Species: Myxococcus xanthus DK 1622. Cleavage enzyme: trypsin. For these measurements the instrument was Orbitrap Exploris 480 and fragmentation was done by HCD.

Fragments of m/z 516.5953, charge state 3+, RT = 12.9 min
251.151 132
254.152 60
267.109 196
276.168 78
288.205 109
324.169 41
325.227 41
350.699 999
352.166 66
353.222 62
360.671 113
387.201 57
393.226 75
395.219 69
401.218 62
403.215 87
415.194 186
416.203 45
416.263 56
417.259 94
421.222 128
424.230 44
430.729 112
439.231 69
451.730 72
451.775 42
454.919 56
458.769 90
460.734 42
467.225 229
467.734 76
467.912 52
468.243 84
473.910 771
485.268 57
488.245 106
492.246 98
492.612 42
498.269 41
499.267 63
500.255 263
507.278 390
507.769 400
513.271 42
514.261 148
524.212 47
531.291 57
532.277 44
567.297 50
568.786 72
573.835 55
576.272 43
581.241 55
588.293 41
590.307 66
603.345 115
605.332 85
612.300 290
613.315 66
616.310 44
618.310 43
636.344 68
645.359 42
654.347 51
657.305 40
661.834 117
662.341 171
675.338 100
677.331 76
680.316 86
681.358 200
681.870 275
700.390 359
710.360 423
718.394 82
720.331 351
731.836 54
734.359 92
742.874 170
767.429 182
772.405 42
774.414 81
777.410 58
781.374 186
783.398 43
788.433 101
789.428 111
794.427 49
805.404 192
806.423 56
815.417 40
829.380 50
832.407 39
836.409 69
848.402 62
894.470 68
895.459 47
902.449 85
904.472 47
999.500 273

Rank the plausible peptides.
GAPVSHPSDPWNKR
Chance of being right: 99%
Competing matches: none

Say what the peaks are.
324.169 [internal-VSH]; 350.699 [y5++]; 417.259 [y3]; 421.222 [internal-PVSH]; 451.730 [y7++]; 473.910 [y12+++]; 500.255 [y8++]; 568.786 [y9++]; 612.300 [y10++]; 661.834 [y11++]; 662.341 [y11++ 13C]; 700.390 [y5]; 710.360 [y12++]; 815.417 [y6]; 902.449 [y7]; 999.500 [y8]